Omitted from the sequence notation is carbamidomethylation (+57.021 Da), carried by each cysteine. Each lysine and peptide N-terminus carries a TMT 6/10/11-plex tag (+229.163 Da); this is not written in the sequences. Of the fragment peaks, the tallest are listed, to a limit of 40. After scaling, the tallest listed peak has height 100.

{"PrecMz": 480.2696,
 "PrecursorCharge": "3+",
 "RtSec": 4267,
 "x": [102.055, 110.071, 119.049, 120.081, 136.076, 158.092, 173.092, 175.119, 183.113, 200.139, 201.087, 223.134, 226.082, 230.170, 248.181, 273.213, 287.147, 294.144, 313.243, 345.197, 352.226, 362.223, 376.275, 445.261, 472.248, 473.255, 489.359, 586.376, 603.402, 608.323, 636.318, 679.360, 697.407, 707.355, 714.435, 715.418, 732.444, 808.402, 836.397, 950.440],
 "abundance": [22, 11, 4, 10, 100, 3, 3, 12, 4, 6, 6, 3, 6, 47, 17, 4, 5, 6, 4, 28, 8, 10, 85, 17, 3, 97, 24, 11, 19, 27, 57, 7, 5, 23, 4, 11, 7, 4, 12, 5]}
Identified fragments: 102.055: immonium E, 136.076: immonium Y, 173.092: internal AE-CO, 201.087: internal AE, 230.170: whole tag, 345.197: b1, 376.275: y1, 445.261: a2, 473.255: b2, 489.359: y2, 586.376: y3-NH3, 603.402: y3, 608.323: a3, 636.318: b3, 679.360: a4, 707.355: b4, 714.435: y4-H2O, 715.418: y4-NH3, 732.444: y4, 808.402: a5, 836.397: b5, 950.440: b6
Top candidate: DQYAENLK
Confidence: 99%
Other possibilities: nothing close
Modifications: only the fixed ones; Elemental formula: C58[13C]8H105N13[15N]2O20; Matched intensity: 84%; Backbone bonds with an ion: 7 of 7; Species: Mus musculus

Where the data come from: The specimen is from Mus musculus. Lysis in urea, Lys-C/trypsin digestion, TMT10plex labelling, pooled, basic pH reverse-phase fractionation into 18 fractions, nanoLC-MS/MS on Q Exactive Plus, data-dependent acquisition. Experimental condition: material: primary lung fibroblasts; tmt channels: control, hypoosmotic, hyperosmotic, low temperature, high temperature (duplicates) mixed in one run. Protease used: trypsin. Fragment ions were generated by HCD.